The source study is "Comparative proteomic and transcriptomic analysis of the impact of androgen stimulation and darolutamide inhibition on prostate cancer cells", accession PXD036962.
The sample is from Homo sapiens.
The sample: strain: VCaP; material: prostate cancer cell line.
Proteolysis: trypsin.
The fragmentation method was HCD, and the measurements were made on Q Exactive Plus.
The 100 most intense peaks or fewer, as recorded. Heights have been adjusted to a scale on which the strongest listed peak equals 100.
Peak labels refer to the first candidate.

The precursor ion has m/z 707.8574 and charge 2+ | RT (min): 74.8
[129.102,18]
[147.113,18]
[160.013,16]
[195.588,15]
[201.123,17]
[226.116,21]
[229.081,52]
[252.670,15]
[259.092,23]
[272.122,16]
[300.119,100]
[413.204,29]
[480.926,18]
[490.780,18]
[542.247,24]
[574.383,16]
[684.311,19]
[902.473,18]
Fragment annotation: 229.081 (b2), 300.119 (b3), 413.204 (b4), 542.247 (b5), 259.092 (y2-H2O), 272.122 (a3)
Rank 1: (fo)-EAALEAAVLNKEE
Assignment confidence: 40%
Not ruled out: something else (60%)
Neutral mass: 1413.700 Da